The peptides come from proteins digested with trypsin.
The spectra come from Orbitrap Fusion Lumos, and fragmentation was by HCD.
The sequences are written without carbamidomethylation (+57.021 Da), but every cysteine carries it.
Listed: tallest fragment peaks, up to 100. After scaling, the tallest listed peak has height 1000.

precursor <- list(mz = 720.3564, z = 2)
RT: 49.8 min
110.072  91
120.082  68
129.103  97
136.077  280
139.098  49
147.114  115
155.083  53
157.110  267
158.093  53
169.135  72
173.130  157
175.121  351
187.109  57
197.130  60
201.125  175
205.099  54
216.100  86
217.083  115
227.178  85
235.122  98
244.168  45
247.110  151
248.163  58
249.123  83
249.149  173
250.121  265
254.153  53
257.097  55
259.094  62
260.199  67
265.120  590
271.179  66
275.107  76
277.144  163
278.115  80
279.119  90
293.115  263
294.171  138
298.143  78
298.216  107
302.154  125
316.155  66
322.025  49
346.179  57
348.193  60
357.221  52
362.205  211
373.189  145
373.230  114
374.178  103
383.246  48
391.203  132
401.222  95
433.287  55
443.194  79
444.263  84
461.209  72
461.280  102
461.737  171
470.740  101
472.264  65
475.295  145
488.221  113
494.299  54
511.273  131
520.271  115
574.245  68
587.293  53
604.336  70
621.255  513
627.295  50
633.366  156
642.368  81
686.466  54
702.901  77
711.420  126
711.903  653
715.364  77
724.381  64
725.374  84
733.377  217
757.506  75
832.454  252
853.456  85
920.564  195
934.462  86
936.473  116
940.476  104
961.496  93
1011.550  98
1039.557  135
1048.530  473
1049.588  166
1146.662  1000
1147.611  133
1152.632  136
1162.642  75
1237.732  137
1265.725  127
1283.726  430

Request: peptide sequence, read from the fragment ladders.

The precursor ion (m/z 720.3564, charge 2+) has a neutral mass of 1438.698 Da.

With water plus a proton (19.018) as the starting point, the y ladder from the C-terminus reads:
y1 147.114: +128.096 = K
y2 248.163: +101.049 = T
y3 362.205: +114.042 = N
y4 475.295: +113.090 = L/I
y5 604.336: +129.041 = possibly E
y6 733.377: +129.041 = E
y7 832.454: +99.077 = V
y8 961.496: +129.042 = E
y9 1048.530: +87.034 = S
y10 1147.611: +99.081 = V
From the end of the y ladder to the whole peptide (MH+): 292.09 = a gap that fits E + Y (order open)

These singly charged ions give only part of the sequence: (292.09 Da)VSEVE(129.041 Da)LNTK. L stands for leucine or isoleucine, which have the same mass.

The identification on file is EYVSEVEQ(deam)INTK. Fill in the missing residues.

The gap of 292.09 is EY, calculated 292.106.
The gap of 129.041 is Q(deam), calculated 129.043.
Peptide mass: 1438.683 Da (calculated).

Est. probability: 99%
Matched peaks: 129.10 -> y1-H2O, 136.08 -> imm. Y, 147.11 -> y1, 248.16 -> y2, 265.12 -> a2, 275.11 -> b2-H2O, 293.12 -> b2, 298.14 -> int. VSE-H2O, 316.16 -> int. VSE, 362.21 -> y3, 374.18 -> b3-H2O, 461.21 -> b4-H2O, 475.30 -> y4, 604.34 -> y5, 715.36 -> y6-H2O, 733.38 -> y6, 832.45 -> y7, 961.50 -> y8, 1048.53 -> y9, 1147.61 -> y10